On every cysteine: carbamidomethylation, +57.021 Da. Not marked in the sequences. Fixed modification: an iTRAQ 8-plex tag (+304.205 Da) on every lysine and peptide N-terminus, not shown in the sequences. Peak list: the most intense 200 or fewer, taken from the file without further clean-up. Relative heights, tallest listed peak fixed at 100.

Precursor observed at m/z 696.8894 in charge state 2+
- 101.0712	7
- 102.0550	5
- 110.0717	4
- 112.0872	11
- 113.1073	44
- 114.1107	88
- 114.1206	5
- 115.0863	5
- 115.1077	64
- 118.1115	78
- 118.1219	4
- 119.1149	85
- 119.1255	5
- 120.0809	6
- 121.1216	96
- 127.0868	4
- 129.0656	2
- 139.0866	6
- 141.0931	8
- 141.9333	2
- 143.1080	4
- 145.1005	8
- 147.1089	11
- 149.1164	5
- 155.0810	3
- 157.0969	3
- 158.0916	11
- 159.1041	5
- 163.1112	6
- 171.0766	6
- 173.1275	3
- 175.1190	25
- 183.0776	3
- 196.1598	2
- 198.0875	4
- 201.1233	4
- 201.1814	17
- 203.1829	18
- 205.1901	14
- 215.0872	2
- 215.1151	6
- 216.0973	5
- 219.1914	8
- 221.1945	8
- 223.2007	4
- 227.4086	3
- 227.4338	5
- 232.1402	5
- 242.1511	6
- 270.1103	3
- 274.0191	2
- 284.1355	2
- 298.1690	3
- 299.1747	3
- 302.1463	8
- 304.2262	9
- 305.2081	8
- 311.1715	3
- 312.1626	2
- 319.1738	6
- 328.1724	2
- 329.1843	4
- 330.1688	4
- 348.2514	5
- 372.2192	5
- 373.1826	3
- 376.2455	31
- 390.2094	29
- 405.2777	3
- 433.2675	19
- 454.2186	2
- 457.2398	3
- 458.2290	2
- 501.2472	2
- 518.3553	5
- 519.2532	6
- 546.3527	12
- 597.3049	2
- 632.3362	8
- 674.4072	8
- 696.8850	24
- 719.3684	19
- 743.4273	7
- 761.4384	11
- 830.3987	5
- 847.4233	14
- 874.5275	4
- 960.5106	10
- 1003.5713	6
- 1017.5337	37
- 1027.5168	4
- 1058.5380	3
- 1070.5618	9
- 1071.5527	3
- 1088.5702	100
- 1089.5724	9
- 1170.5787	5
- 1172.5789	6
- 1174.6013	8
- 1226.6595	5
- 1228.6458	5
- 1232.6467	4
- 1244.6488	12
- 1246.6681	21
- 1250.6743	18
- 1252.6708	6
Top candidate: AGLQSLEASGR
Posterior probability: 0.99
Modifications: only the fixed ones; Error: -2.4 ppm; Matched intensity: 62%; Source protein: Target of myb1 membrane trafficking protein (TOM1, A0A452FWU3); Protein's organism: Capra hircus; Order taken from the database: none
Annotation:
101.0712	immonium Q
102.0550	immonium E
112.0872	immonium R-NH3
113.1073	reporter ion
114.1107	reporter ion
114.1206	reporter ion
115.1077	reporter ion
118.1115	reporter ion
118.1219	reporter ion
119.1149	reporter ion
121.1216	reporter ion
158.0916	y1-NH3
175.1190	y1
198.0875	int. ASG-H2O
215.1151	y2-NH3
216.0973	int. ASG
232.1402	y2
302.1463	y3-NH3
311.1715	int. LQS-H2O
319.1738	y3
329.1843	int. LQS
348.2514	a1
373.1826	y4-NH3
376.2455	b1
390.2094	y4
405.2777	a2
433.2675	b2
501.2472	y5-H2O
518.3553	a3
519.2532	y5
546.3527	b3
632.3362	y6
674.4072	b4
719.3684	y7
743.4273	b5-H2O
761.4384	b5
830.3987	y8-NH3
847.4233	y8
874.5275	b6
960.5106	y9
1003.5713	b7
1017.5337	y10

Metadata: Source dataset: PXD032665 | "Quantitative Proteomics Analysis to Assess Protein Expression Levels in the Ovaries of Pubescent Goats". Taxonomy: Capra hircus. Sample conditions: strain: Anhui white goat; material: ovary; itraq mix: prepubertal and pubertal ovaries. Peptides were produced with trypsin as the protease. Instrument: Q Exactive HF.